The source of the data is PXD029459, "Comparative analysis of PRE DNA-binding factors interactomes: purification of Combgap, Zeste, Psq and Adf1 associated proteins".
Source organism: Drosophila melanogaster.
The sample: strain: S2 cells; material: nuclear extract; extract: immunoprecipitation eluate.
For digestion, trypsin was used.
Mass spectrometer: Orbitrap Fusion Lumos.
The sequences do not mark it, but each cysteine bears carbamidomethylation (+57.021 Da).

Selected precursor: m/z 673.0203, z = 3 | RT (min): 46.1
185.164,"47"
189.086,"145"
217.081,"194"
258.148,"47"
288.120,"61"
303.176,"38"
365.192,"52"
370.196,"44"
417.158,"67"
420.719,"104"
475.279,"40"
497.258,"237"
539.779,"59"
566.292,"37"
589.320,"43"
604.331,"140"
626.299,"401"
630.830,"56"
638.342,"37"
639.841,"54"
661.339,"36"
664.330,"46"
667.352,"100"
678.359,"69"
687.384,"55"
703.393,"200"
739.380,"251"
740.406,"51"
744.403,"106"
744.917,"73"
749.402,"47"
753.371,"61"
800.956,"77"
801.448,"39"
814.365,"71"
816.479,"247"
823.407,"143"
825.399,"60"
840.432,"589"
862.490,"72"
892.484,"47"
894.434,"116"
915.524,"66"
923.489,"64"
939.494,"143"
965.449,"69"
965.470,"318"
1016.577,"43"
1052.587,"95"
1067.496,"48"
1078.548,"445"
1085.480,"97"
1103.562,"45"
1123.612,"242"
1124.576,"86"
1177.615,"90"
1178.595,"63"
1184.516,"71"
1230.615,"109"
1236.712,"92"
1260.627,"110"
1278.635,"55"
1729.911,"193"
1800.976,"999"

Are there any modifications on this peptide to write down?
No, none.

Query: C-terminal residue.
Arginine, symbol R.

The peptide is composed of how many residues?
18 amino acid residues.

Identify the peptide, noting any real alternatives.
SEAEINHIALVTLEGHQR (99%)

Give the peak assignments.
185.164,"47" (?)
189.086,"145" (a2)
217.081,"194" (b2)
258.148,"47" (?)
288.120,"61" (b3)
303.176,"38" (y2)
365.192,"52" (INH internal)
370.196,"44" (y6 2+)
417.158,"67" (b4)
420.719,"104" (y7 2+)
475.279,"40" (?)
497.258,"237" (y4)
539.779,"59" (b10 2+)
566.292,"37" (?)
589.320,"43" (b11 2+)
604.331,"140" (?)
626.299,"401" (y5)
630.830,"56" (b12-H2O 2+)
638.342,"37" (?)
639.841,"54" (b12 2+)
661.339,"36" (?)
664.330,"46" (?)
667.352,"100" (precursor-NH3 3+)
678.359,"69" (?)
687.384,"55" (y12 2+)
703.393,"200" (?)
739.380,"251" (y6)
740.406,"51" (?)
744.403,"106" (y13 2+)
744.917,"73" (?)
749.402,"47" (?)
753.371,"61" (?)
800.956,"77" (y14 2+)
801.448,"39" (?)
814.365,"71" (?)
816.479,"247" (?)
823.407,"143" (y7-NH3)
825.399,"60" (?)
840.432,"589" (y7)
862.490,"72" (?)
892.484,"47" (y16-NH3 2+)
894.434,"116" (b8)
915.524,"66" (?)
923.489,"64" (?)
939.494,"143" (y8)
965.449,"69" (?)
965.470,"318" (b9)
1016.577,"43" (?)
1052.587,"95" (y9)
1067.496,"48" (?)
1078.548,"445" (b10)
1085.480,"97" (?)
1103.562,"45" (?)
1123.612,"242" (y10)
1124.576,"86" (?)
1177.615,"90" (b11)
1178.595,"63" (?)
1184.516,"71" (?)
1230.615,"109" (?)
1236.712,"92" (y11)
1260.627,"110" (?)
1278.635,"55" (?)
1729.911,"193" (y15)
1800.976,"999" (y16)